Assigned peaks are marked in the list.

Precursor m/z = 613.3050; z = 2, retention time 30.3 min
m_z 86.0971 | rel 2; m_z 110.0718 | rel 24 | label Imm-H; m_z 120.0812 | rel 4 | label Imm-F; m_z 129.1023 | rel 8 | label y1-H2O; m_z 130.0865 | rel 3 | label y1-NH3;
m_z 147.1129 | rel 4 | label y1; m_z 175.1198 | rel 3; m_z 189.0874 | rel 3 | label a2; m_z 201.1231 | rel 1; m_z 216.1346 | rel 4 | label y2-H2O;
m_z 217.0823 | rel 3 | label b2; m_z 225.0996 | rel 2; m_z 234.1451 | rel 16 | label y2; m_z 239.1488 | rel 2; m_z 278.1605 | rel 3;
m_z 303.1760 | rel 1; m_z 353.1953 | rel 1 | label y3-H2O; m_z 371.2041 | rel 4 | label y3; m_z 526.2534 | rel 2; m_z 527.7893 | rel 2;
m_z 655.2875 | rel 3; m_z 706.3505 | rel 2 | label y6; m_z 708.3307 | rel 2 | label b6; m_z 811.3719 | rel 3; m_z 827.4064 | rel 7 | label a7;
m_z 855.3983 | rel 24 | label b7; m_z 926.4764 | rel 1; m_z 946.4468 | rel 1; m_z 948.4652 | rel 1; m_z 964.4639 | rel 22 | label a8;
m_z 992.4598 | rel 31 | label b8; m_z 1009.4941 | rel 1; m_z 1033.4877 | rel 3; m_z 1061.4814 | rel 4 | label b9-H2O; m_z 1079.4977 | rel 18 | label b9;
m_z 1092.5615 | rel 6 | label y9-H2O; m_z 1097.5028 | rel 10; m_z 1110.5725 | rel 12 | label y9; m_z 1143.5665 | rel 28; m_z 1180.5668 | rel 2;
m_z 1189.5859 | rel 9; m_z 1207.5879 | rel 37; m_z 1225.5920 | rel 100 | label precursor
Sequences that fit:
- DTFRSTFHSK: 0.99
Mass error: +5.5 ppm; Backbone bonds with an ion: 7 of 9; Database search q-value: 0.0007; Taxon: Homo sapiens; Observed mass: 1224.595 Da; Residues the ladder does not order: F3-R4, S5-T6

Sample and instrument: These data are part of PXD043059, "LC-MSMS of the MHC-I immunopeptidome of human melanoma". Derived from Homo sapiens. Sample conditions: extract: MHC class I immunoprecipitated peptides. No protease step here; the peptides were measured undigested. The peptides were measured on orbitrap.